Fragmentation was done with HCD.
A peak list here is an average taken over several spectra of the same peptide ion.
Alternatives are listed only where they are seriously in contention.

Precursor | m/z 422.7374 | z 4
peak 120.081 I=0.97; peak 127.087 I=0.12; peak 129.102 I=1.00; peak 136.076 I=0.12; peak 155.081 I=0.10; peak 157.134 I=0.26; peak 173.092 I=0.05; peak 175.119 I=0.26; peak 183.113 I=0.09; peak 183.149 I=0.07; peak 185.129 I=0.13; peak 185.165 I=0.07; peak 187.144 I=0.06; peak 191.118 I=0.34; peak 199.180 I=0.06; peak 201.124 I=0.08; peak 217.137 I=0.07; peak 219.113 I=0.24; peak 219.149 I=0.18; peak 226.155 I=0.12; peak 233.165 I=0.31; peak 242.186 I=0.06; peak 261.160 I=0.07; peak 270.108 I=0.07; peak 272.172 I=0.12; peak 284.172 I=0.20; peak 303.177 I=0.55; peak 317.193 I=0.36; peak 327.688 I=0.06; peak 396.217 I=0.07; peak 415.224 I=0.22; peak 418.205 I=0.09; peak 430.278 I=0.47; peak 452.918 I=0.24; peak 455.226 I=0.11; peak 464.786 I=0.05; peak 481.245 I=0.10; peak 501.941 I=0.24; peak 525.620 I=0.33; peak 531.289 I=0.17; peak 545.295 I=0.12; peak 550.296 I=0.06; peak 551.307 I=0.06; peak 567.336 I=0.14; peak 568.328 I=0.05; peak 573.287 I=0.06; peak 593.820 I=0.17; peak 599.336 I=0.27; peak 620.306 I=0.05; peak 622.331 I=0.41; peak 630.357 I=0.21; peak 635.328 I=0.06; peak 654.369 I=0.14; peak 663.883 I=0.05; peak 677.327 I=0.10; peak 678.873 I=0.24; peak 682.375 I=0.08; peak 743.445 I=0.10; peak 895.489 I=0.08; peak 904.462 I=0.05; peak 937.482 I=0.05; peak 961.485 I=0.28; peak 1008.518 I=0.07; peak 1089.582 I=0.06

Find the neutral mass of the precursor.
A neutral mass of 1686.920 Da follows from (m/z − 1.00728) × 4.

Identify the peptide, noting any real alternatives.
1. IAFLGPKGSYSHLAAR [0.99]

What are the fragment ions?
y1	175.119
y3	317.193
y4	430.278
y5	567.336
y5^2	284.172
y6	654.369
y6^2	327.688
y8	904.462
y9	961.485
y9^2	481.245
y10	1089.582
y10^2	545.295
y11^2	593.820
y11^3	396.217
y12^2	622.331
y12^3	415.224
y13^2	678.873
y13^3	452.918
y14^3	501.941
y15^3	525.620
b2	185.129
a2	157.134
internal GP-CO	127.087
internal GP	155.081
internal AF-CO	191.118
internal AF	219.113
internal PK	226.155
internal FL-CO	233.165
internal FL	261.160
internal PKGSYS	620.306
imm F	120.081
imm Y	136.076

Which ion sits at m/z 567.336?
The peak at m/z 567.336 is y5: the last 5 residues (HLAAR), charge 1+.

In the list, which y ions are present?
y1, y3, y4, y5, y6, y8, y9, y10, y11, y12, y13, y14 and y15.

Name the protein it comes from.
Bifunctional chorismate mutase/prephenate dehydratase (pheA, P0A9J8), residues 106 to 121.

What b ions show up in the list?
b2.